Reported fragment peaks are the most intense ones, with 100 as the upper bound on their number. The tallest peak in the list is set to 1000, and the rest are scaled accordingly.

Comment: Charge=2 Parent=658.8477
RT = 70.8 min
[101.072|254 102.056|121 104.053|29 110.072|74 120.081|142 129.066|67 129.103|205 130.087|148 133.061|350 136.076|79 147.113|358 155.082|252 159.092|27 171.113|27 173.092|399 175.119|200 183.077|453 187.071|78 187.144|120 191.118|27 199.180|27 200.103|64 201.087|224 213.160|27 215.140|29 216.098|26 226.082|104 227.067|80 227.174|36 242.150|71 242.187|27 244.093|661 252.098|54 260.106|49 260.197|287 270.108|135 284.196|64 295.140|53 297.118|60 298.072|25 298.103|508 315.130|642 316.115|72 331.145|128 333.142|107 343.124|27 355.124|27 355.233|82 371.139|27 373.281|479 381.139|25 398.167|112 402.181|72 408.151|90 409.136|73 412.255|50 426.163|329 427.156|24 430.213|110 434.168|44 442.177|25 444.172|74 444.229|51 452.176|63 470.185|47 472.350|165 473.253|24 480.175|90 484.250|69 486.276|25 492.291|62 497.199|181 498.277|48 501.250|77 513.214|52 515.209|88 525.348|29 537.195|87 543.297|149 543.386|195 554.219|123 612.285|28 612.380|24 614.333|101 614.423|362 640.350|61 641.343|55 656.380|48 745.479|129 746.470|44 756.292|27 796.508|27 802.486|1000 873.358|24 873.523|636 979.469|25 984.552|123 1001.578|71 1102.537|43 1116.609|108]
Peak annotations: y1 147.113, y2 260.197, y3 373.281, y4 472.350, y5 543.386, y6 614.423, y8 802.486, y9 873.523, y10 1001.578, y11 1116.609, b2 201.087, b3 316.115, b4 444.172, b5 515.209, y1-18 129.103, y1-17 130.087, y2-18 242.187, y10-17 984.552, b2-18 183.077, b3-18 298.103, b4-18 426.163, b5-18 497.199, b6-18 554.219, b8-18 756.292, a1 102.056, a2 173.092, AG internal 129.066, AV internal 171.113, AD internal 187.071, LL-28 internal 199.180, QA internal 200.103, VL internal 213.160, DQ-28 internal 216.098, LL internal 227.174, AAV internal 242.150, DQ internal 244.093, AGM internal 260.106, AVL internal 284.196, ADQ internal 315.130, AGMA internal 331.145, AAVL internal 355.233, immonium Q 101.072, immonium M 104.053
Best match: EADQAGMAAVLLK (0.99)
Modified residues: none
Molecular formula: C56H97N15O19S
Mass error: +0.2 ppm
Intensity explained: 69%
Backbone bonds with an ion: 10 of 12
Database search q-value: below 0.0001
Taxon: Paracoccus denitrificans
Precursor neutral mass: 1315.681 Da
Stretches of unproven order: E1-A2, G6-M7

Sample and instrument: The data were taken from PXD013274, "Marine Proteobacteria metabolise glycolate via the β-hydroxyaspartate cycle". Organism: Paracoccus denitrificans PD1222. Conditions of this sample: strain: PD1222; material: cells; time: mid-exponential phase; extract: SDS lysate, tryptic peptides (SP3). For digestion, trypsin was used. Recorded on Q Exactive.